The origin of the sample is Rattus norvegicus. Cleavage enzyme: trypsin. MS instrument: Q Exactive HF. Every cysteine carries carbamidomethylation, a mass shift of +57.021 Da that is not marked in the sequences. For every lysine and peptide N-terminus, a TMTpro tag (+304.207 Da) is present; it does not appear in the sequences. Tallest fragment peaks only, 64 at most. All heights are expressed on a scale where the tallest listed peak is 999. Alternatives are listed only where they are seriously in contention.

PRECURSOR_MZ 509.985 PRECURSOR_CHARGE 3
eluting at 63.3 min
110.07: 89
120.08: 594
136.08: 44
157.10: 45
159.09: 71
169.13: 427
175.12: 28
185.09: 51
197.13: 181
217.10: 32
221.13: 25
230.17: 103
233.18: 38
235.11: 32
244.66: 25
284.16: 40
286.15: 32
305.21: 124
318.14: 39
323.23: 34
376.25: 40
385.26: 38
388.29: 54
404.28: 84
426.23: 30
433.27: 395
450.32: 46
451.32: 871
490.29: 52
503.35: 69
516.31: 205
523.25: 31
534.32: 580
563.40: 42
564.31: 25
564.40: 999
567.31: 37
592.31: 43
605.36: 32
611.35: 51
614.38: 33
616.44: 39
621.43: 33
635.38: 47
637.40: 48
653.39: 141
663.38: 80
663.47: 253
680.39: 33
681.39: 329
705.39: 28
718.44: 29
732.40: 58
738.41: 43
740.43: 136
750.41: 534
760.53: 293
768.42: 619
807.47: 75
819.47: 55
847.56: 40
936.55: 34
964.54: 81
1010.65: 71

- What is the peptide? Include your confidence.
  {"QTFSPVLK": "near certain"}

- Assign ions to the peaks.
  y2 564.40; y1 451.32; b4 768.42; F immonium 120.08; b2 534.32; b4-H2O 750.41; int. PV-CO 169.13; b1 433.27; b3 681.39; y4 760.53; y3 663.47; b2-H2O 516.31; int. PV 197.13; a3 653.39; a4 740.43; whole tag 305.21; b6 964.54; b3-H2O 663.38; int. SP 185.09; int. SP-CO 157.10; y5 847.56; int. SPV 284.16; a6 936.55; int. FS 235.11; int. FS-H2O 217.10

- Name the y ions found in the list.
  y1, y2, y3, y4 and y5.

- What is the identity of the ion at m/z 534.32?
  You are looking at b2 at m/z 534.32, which corresponds to the first 2 residues (QT), charge 1+.

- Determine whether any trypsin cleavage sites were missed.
  No missed cleavages.

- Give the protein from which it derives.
  Rho guanine nucleotide exchange factor 11 (Arhgef11, Q9ES67), residues 1028 to 1035.